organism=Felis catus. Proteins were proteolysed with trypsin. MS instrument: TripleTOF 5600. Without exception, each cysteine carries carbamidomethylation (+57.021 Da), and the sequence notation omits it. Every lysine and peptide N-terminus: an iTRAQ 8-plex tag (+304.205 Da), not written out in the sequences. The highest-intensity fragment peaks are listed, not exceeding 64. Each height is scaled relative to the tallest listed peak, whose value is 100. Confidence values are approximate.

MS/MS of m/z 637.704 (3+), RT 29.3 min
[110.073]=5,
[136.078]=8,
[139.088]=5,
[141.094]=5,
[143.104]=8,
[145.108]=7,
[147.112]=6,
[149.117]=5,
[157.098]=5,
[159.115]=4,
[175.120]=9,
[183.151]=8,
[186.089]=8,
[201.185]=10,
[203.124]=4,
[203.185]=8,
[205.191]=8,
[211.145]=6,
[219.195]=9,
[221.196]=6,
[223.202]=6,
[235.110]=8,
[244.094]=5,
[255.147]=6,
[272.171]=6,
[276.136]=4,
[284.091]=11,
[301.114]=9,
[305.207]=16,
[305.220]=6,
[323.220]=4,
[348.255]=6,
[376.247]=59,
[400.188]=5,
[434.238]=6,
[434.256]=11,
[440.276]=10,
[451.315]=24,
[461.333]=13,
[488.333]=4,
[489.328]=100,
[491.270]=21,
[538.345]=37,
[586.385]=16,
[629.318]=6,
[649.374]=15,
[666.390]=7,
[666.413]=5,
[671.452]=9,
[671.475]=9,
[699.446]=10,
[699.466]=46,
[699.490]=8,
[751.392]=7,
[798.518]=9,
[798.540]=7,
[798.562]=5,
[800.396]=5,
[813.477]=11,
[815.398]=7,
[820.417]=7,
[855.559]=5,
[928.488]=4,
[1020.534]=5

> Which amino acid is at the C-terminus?
That is lysine (K).

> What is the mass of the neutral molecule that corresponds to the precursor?
In daltons, 1910.090, from (m/z − 1.00728) × 3.

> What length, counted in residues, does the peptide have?
Residues: 12.

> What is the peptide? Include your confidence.
ALPIVGQDFQSK
Match confidence: firm
Could also be: none close

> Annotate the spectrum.
489.328 b2, 376.247 b1, 699.466 b4, 538.345 y2, 451.315 y1, 586.385 b3, 649.374 y3-NH3, 461.333 a2, 813.477 y4, 671.475 a4, 301.114 internal GQD, 798.540 b5, 348.255 a1, 666.413 y3, 855.559 b6, 928.488 y5

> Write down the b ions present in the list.
b1, b2, b3, b4, b5 and b6.

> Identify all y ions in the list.
y1, y2, y3, y4 and y5.

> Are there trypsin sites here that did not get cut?
None.

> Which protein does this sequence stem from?
Microsomal triglyceride transfer protein large subunit (MTTP, A0ABI7ZNJ9), residues 286 to 297.